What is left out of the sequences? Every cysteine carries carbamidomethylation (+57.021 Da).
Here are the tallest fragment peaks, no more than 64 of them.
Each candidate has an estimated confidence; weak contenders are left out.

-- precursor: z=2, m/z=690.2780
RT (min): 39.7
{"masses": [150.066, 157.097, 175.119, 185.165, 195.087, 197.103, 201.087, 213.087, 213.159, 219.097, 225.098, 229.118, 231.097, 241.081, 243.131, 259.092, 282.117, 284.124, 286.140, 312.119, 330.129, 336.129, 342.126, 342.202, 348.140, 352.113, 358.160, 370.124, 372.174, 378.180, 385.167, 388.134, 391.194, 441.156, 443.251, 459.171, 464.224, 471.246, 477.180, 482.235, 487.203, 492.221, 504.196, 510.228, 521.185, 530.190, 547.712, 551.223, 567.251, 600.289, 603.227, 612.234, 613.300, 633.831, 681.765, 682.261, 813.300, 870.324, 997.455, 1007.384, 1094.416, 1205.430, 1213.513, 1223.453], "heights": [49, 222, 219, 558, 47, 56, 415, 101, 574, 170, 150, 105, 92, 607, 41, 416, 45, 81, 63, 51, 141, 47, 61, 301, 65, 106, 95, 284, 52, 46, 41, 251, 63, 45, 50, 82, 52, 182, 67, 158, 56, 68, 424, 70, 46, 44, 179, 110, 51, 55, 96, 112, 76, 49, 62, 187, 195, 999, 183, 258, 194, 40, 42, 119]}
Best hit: GVESHGMMCSER (secure)
Formula: C52H86N18O20S3; Mass error: -1.0 ppm; Share of listed intensity explained: 39%; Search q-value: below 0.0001; Protein match: Phenylalanine--tRNA ligase beta subunit (pheT, Q5LMS3); Protein positions: 112-123; Order not shown by the fragments: G1-V2, S10-E11
Fragment ions: 870.32 -> y7 | 504.20 -> y8++ | 1007.38 -> y8 | 157.10 -> b2 | 175.12 -> y1 | 813.30 -> y6 | 1094.42 -> y9 | 682.26 -> y5 | 547.71 -> y9++ | 482.24 -> a5 | 1223.45 -> y10 | 612.23 -> y10++ | 551.22 -> y4 | 603.23 -> b11++ | 510.23 -> b5 | 492.22 -> b5-H2O | 391.19 -> y3 | 286.14 -> b3 | 681.77 -> p-NH3++ | 567.25 -> b6 | 282.12 -> internal SHG | 1205.43 -> b11

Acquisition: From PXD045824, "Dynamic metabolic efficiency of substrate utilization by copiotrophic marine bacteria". Organisms in this study: Alteromonas macleodii and Ruegeria pomeroyi DSS-3. Sample conditions: strain: DSS-3; material: cells; medium: acetate. The proteins were cleaved with trypsin. What were the spectra measured on? Orbitrap Fusion.